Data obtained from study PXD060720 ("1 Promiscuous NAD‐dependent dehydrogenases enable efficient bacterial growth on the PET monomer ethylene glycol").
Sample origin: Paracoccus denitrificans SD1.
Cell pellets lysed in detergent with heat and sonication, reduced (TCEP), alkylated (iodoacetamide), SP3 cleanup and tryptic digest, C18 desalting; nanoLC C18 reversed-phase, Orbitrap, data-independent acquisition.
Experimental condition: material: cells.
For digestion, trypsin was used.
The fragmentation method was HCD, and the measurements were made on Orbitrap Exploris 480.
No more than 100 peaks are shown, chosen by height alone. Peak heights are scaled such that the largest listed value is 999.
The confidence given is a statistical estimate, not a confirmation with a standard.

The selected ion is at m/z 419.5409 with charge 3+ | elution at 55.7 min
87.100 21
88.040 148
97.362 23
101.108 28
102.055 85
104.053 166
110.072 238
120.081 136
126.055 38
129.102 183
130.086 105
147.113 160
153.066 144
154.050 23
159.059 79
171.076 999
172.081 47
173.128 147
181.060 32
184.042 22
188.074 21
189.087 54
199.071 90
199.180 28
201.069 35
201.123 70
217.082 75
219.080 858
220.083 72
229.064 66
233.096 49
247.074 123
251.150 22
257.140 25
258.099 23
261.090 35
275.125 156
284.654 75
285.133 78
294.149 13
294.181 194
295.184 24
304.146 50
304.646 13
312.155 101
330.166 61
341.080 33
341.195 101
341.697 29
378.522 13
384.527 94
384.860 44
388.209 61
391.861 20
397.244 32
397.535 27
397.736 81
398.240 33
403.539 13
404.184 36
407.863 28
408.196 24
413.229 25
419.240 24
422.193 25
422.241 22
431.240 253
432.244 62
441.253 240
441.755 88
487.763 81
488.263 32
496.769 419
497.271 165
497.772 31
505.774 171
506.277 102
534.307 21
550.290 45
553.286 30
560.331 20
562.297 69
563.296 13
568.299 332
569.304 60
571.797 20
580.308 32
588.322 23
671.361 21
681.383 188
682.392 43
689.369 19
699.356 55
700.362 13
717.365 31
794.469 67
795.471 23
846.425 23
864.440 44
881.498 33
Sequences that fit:
  DMESLIHHFK (0.99)
Mods: none
Chemical formula: C56H85N15O16S
Monoisotopic mass: 1255.6019 Da
Precursor mass error: -0.9 ppm
Intensity explained: 71%
Bond coverage: 8 of 9
From protein: NADH-quinone oxidoreductase subunit D (nuoD, A1B495)
Position in protein: 323-332
Observed mass: 1255.601 Da
Residues whose order the peaks leave open: D1-M2
Peaks accounted for:
| m/z | ion |
|---|---|
| 88.040 | a1 |
| 101.108 | K immonium |
| 102.055 | E immonium |
| 104.053 | M immonium |
| 110.072 | H immonium |
| 120.081 | F immonium |
| 129.102 | y1-H2O |
| 130.086 | y1-NH3 |
| 147.113 | y1 |
| 173.128 | int(SL-CO) |
| 189.087 | int(ES-CO) |
| 199.071 | int(ES-H2O) |
| 201.123 | int(SL) |
| 217.082 | int(ES) |
| 219.080 | a2 |
| 220.083 | a2 13C |
| 229.064 | b2-H2O |
| 233.096 | int(ME-CO) |
| 247.074 | b2 |
| 251.150 | int(IH) |
| 257.140 | int(HF-CO) |
| 261.090 | int(ME) |
| 275.125 | int(HH) |
| 284.654 | y4 2+ |
| 285.133 | int(HF) |
| 294.181 | y2 |
| 295.184 | y2 13C |
| 312.155 | int(ESL-H2O) |
| 330.166 | int(ESL) |
| 341.195 | y5 2+ |
| 341.697 | y5 2+ 13C |
| 388.209 | int(IHH) |
| 397.736 | y6 2+ |
| 398.240 | y6 2+ 13C |
| 413.229 | y3-H2O |
| 422.193 | int(HHF) |
| 431.240 | y3 |
| 432.244 | y3 13C |
| 441.253 | y7 2+ |
| 441.755 | y7 2+ 13C |
| 496.769 | y8-H2O 2+ |
| 497.271 | y8-H2O 2+ 13C |
| 497.772 | y8-H2O 2+ 13C2 |
| 505.774 | y8 2+ |
| 506.277 | y8 2+ 13C |
| 550.290 | y4-H2O |
| 568.299 | y4 |
| 569.304 | y4 13C |
| 681.383 | y5 |
| 682.392 | y5 13C |
| 794.469 | y6 |
| 795.471 | y6 13C |
| 881.498 | y7 |